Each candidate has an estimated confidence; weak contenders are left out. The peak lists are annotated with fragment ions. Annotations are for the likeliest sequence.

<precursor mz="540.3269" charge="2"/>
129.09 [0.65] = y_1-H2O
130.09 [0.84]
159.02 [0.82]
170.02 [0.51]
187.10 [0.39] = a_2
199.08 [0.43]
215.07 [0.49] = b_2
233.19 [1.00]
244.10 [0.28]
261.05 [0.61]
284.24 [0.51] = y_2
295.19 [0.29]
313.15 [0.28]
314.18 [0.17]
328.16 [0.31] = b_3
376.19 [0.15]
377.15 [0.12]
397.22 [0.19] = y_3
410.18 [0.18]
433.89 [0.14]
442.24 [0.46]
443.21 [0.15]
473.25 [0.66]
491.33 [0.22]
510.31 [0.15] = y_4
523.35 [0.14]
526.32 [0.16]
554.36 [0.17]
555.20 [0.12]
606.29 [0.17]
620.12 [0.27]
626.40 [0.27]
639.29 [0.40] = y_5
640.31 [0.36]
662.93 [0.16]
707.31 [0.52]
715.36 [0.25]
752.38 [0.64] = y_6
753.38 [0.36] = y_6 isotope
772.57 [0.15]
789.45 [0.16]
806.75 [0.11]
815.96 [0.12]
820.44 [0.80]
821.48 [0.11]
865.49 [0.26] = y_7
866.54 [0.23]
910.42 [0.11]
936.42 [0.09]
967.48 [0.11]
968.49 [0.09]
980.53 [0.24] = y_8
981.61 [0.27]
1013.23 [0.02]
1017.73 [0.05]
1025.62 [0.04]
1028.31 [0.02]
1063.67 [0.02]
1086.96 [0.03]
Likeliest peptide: VDILEILHK - 99%
Modified residues: none | Elemental formula: C50H86N12O14 | Error: +0.6 ppm | Intensity explained: 27% | Protein: Eukaryotic translation initiation factor 4E nuclear import factor 1 S homeolog isoform X1 (eif4enif1.S, A0A8J1LRY4) | Protein positions: 420-428 | Order not shown by the fragments: H8-K9

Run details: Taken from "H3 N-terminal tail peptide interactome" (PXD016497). The sample was obtained from Xenopus laevis. Recorded for this sample: material: egg extract; extract: biotinylated H3.3 N-terminal tail peptide pull-down, streptavidin beads. Enzymatic digestion was performed using trypsin. Acquisition: HCD on Orbitrap Fusion. The fragment scans are low resolution (about ±0.5 m/z).